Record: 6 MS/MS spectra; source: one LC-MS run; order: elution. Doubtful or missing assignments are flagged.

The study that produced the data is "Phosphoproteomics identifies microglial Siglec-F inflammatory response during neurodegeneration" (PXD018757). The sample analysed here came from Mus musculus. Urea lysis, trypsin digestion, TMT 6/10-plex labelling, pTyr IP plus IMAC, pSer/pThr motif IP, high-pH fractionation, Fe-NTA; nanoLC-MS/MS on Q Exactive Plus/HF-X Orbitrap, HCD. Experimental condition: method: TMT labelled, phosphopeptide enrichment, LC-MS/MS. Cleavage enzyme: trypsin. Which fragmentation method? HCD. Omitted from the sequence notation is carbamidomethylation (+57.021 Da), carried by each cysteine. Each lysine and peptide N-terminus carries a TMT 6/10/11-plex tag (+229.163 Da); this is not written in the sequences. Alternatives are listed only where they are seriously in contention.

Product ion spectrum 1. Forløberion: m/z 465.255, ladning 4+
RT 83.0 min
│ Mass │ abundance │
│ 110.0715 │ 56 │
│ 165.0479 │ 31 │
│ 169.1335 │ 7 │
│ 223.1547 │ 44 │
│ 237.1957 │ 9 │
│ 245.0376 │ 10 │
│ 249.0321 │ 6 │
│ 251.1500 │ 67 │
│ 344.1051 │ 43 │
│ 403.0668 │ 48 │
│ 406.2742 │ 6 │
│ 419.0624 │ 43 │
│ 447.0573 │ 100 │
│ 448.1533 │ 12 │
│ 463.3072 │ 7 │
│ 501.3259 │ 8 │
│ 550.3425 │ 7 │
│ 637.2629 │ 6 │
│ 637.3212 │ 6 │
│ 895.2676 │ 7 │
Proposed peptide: GLTT[Phospho]LTPVSESSK
Chance of being right: 0.35
Close rivals: GLTTLT[Phospho]PVSESSK (0.30); GLTTLTPVS[Phospho]ESSK (0.10); GLT[Phospho]TLTPVSESSK (0.05)
Same sequence; the site is what is uncertain.
Protein's organism: Mus musculus | Neutral mass: 1856.991 Da
Peak labels for the first candidate: 223.1547 -> y2-H2O²⁺, 463.3072 -> y2, 501.3259 -> b3, 550.3425 -> y3

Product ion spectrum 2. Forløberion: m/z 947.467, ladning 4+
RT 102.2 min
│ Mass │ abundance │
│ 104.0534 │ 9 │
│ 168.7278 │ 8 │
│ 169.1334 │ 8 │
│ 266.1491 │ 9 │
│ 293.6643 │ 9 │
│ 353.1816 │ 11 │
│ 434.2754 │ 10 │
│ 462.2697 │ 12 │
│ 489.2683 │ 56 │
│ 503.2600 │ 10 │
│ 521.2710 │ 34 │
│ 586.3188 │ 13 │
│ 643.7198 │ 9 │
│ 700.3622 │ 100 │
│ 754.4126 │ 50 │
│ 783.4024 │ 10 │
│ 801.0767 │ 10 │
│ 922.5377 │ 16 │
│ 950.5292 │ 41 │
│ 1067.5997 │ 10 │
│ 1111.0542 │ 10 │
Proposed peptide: GAMPPAPVPPGTPAPPGPATMMPDGTLGLT[Phospho]PPTTER
Chance of being right: 0.55
Neutral mass: 3785.839 Da
Peak labels: 104.0534 -> immonium M, 266.1491 -> internal PPA, 353.1816 -> internal PPGT, 462.2697 -> internal PPAPV, 489.2683 -> b3, 521.2710 -> internal PPGTPA, 586.3188 -> b4, 700.3622 -> y6, 754.4126 -> b6, 783.4024 -> y7-H3PO4, 922.5377 -> a8, 950.5292 -> b8

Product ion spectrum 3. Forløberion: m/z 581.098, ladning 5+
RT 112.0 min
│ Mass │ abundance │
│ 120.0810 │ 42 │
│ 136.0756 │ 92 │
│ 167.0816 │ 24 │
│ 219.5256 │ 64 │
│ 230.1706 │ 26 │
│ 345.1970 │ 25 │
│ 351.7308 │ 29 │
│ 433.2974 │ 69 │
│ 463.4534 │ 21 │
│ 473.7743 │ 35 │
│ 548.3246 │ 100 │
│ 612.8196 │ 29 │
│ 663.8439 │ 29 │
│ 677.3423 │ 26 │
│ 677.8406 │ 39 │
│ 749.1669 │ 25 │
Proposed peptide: DKPM[Oxidation]YDEIFYTLS[Phospho]PVDGK
Chance of being right: 0.65
Close rivals: DKPM[Oxidation]YDEIFY[Phospho]TLSPVDGK (0.15); DKPM[Oxidation]YDEIFYT[Phospho]LSPVDGK (0.10)
Same sequence; the site is what is uncertain.
Protein's organism: Mus musculus | Neutral mass: 2900.454 Da
Peak labels for the first candidate: 120.0810 -> immonium F, 136.0756 -> immonium Y, 230.1706 -> cleaved tag, 345.1970 -> b1, 351.7308 -> b2²⁺, 433.2974 -> y2, 473.7743 -> b4²⁺, 548.3246 -> y3, 612.8196 -> b6²⁺, 677.3423 -> b7²⁺, 677.8406 -> b7²⁺ M+1

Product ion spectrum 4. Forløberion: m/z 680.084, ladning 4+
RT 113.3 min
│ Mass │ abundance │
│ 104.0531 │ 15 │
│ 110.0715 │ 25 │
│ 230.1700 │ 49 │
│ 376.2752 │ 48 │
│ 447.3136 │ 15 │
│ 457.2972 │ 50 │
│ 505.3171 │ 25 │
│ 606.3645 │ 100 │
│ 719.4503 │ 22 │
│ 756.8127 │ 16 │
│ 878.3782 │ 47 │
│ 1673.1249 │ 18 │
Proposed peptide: INPYM[Oxidation]SS[Phospho]PCHIEMILTEK
Chance of being right: 0.55
Close rivals: INPY[Phospho]M[Oxidation]SSPCHIEMILTEK (0.20); INPYM[Oxidation]S[Phospho]SPCHIEMILTEK (0.10)
Same sequence; the site is what is uncertain.
Neutral mass: 2716.307 Da
Peak labels for the first candidate: 104.0531 -> immonium M, 110.0715 -> immonium H, 230.1700 -> cleaved tag, 376.2752 -> y1, 457.2972 -> b2, 505.3171 -> y2, 606.3645 -> y3, 719.4503 -> y4, 756.8127 -> b10²⁺

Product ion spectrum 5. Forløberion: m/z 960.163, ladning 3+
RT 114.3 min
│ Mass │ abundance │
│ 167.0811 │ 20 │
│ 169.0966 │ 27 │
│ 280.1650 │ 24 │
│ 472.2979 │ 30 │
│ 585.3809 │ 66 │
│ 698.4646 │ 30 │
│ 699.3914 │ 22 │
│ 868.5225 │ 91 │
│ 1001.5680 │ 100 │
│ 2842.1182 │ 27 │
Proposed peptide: ELILSSEPS[Phospho]PAVTPVT[Phospho]PTTLIAPR
Chance of being right: 0.25
Close rivals: ELILSSEPS[Phospho]PAVT[Phospho]PVTPTTLIAPR (0.20); ELILSSEPSPAVT[Phospho]PVT[Phospho]PTTLIAPR (0.10)
Same sequence; the site is what is uncertain.
Neutral mass: 2877.467 Da
Peak labels for the first candidate: 169.0966 -> internal PA, 472.2979 -> b2, 585.3809 -> b3, 698.4646 -> b4, 868.5225 -> y8, 1001.5680 -> b7

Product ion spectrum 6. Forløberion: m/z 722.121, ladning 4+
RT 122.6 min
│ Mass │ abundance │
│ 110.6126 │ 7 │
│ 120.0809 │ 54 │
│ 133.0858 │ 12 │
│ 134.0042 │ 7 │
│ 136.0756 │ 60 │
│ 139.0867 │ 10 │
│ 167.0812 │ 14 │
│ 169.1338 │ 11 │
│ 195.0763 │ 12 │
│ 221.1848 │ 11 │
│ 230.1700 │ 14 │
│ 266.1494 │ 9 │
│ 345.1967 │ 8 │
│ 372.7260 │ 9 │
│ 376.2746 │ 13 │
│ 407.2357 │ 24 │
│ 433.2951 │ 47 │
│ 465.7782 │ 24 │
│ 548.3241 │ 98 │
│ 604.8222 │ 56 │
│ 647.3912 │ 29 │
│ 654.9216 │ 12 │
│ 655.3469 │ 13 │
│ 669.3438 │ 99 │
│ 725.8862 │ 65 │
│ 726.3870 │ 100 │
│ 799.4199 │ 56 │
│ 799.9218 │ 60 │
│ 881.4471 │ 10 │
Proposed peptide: DKPMYDEIFYTLS[Phospho]PVDGK
Chance of being right: 0.95
Chemical formula: C121[13C]12H205N23[15N]3O40PS | Cleavages seen: 11 of 17 | Protein's organism: Mus musculus | Neutral mass: 2884.455 Da
Peak labels: 120.0809 -> immonium F, 136.0756 -> immonium Y, 230.1700 -> cleaved tag, 266.1494 -> y3-NH3²⁺, 345.1967 -> b1, 372.7260 -> y5²⁺, 376.2746 -> y1, 407.2357 -> y6-H3PO4²⁺, 433.2951 -> y2, 465.7782 -> b4²⁺, 548.3241 -> y3, 604.8222 -> b6²⁺, 647.3912 -> y4, 669.3438 -> b7²⁺, 725.8862 -> b8²⁺, 726.3870 -> b8²⁺ M+1, 799.4199 -> b9²⁺, 799.9218 -> b9²⁺ M+1